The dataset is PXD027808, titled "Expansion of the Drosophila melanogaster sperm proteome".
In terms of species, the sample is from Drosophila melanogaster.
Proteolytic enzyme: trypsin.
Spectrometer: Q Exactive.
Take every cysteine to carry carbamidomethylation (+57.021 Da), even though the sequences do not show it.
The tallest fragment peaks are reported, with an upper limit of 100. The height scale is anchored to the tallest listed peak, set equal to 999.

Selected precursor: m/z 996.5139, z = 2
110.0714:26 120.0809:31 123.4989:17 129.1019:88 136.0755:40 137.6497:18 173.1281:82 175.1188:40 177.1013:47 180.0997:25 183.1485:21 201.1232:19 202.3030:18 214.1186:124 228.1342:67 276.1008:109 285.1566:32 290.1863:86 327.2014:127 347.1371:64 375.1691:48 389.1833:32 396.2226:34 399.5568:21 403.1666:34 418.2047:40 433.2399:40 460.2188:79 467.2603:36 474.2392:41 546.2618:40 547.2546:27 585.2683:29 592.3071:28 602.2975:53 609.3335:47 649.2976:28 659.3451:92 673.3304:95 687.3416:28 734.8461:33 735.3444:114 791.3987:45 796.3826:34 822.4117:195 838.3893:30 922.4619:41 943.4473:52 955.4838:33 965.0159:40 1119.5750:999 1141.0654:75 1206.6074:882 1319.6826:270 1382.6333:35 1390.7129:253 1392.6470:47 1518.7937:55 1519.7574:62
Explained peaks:
136.0755,Imm-Y
173.1281,internal LS-CO
175.1188,y1
201.1232,internal LS
214.1186,b2
228.1342,internal NL
276.1008,internal M[+15.9949]Q
327.2014,b3
347.1371,internal M[+15.9949]QA
375.1691,internal NLM[+15.9949]
389.1833,internal LM[+15.9949]Q
418.2047,y3
460.2188,internal LM[+15.9949]QA
474.2392,b4
546.2618,y4
585.2683,b5-NH3
602.2975,b5
609.3335,b6-CH4SO
659.3451,y5
673.3304,b6
822.4117,y6
1119.5750,y9
1206.6074,y10
1319.6826,y11
1390.7129,y12
1518.7937,y13
Putative IDs:
1. VNLM[+15.9949]QALSPTVYLQENR | almost certain
PTMs: oxidation on M4 | Elemental formula: C86H142N24O28S | Monoisotopic mass: 1991.0146 Da | Explained intensity: 75% | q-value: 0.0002 | Observed mass: 1991.013 Da | Order not fixed by the main ion series: V1-N2, P9-V11, E15-N16